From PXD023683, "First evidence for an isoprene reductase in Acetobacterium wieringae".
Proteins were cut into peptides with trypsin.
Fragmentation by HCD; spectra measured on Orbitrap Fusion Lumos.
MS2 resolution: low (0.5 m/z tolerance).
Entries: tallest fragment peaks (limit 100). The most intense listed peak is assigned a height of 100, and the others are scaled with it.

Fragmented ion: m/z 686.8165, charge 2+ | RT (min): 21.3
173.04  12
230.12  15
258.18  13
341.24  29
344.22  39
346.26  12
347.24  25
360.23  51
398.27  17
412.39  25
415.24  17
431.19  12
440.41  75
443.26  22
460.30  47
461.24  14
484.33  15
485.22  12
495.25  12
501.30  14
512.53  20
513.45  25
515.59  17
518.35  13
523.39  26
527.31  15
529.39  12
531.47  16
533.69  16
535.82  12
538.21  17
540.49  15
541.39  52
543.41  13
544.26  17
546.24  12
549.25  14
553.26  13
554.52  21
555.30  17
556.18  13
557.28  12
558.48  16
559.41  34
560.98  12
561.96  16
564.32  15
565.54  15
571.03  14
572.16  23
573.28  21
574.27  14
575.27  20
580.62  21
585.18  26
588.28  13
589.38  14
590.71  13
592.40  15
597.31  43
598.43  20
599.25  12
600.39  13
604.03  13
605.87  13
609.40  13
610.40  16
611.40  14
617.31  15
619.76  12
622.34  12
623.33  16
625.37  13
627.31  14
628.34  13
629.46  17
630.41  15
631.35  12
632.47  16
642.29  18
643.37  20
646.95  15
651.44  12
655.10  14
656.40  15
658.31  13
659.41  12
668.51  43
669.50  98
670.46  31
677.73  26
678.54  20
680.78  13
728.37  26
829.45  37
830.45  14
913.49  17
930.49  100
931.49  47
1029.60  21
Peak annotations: y3 +AQK at 346.26, y4 +N at 460.30, y5 +H at 597.31, y6 +M at 728.37, y7 +T at 829.45, y8 +T at 930.49, y9 +V at 1029.60, b2 +DG at 173.04, b3 +G at 230.12, b4 +N at 344.22, b5 +V at 443.26, b6 +T at 544.26, y2-NH3 at 258.18, b7-H2O at 627.31, a5 or y7 2+ at 415.24, b9 or y8-NH3 at 913.49, y4 isotope at 461.24, y5 isotope at 598.43, y7 isotope at 830.45, y8 isotope at 931.49
Plausible peptides:
1. DGGNVTTMHNAQK, almost certain
Modifications: none | Molecular formula: C54H89N19O21S | Theoretical neutral mass: 1371.6201 Da | Matched intensity: 26% | Cleavages seen: 9 of 12 | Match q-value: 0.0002